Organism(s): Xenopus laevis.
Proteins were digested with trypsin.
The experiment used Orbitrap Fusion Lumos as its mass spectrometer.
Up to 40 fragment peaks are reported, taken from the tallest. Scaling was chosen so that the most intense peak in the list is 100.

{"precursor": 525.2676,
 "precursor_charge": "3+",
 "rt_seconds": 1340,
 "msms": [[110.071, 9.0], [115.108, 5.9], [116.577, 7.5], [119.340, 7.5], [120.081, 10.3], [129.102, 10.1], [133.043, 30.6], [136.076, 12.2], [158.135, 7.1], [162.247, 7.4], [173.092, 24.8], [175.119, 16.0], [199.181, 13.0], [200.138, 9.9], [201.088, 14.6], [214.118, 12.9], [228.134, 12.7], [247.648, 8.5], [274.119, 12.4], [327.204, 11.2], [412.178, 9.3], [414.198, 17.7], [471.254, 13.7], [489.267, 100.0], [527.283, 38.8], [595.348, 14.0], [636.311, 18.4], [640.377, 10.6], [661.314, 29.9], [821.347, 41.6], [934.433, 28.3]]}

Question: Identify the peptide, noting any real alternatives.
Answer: AEVNILLC[Carbamidomethyl]GDPGTSK, very strong, 99%

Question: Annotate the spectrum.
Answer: [(129.102, "y1-H2O"), (133.043, "Imm-C(cam)"), (173.092, "a2"), (200.138, "int(NI-CO)"), (201.088, "b2"), (214.118, "int(VN)"), (228.134, "int(NI)"), (327.204, "int(VNI)"), (414.198, "b4"), (471.254, "y5-H2O"), (489.267, "y5"), (527.283, "b5"), (661.314, "y7"), (821.347, "y8"), (934.433, "y9")]

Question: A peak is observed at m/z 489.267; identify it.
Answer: m/z 489.267, ion y5, the last 5 residues (PGTSK), charge 1+.

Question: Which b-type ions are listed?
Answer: b2, b4 and b5.